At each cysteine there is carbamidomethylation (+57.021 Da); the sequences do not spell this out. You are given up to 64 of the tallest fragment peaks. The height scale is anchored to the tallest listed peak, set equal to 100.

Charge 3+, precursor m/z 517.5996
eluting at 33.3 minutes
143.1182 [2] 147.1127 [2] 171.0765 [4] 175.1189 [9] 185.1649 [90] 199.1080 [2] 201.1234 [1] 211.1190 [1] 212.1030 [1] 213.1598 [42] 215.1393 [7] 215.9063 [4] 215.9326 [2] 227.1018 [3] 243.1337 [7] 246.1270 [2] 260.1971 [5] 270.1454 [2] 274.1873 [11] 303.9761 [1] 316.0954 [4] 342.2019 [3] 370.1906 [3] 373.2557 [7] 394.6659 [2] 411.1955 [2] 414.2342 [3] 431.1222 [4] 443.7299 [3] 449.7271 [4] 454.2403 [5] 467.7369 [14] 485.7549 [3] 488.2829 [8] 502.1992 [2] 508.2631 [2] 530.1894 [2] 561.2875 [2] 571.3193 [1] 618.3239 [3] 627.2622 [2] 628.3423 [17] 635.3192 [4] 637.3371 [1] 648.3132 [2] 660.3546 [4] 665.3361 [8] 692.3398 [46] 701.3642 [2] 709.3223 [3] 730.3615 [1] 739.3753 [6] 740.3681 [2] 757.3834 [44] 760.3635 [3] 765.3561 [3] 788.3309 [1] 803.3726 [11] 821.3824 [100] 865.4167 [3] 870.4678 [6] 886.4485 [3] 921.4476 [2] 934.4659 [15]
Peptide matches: {"ARPEPNPEVEGDLK": "strong, 90%"}
Modified residues: none
Monoisotopic mass: 1549.7736 Da
Backbone bonds with an ion: 7 of 13
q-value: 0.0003
Source protein: NADH dehydrogenase [ubiquinone] 1 alpha subcomplex subunit 8 (NDUFA8, P42029)
Residues: 146-159
Species: Bos taurus
Residues the ladder does not order: R2-E4, P5-N6, P7-E8, E10-D12
Annotation: y_1 147.1127, y_2 260.1971, y_5 561.2875, y_6 660.3546, y_8 886.4485, y_8++ 443.7299, y_13++ 740.3681, b_4 454.2403, b_6 665.3361, y_4-H2O 414.2342, b_2-NH3 211.1190, b_6-NH3 648.3132, a_6 637.3371

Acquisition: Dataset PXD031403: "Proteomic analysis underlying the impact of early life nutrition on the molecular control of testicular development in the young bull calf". Taxonomy: Bos taurus. Conditions of this sample: material: testes parenchyma. The protease used was trypsin. MS2 spectra: HCD, acquired on Q Exactive.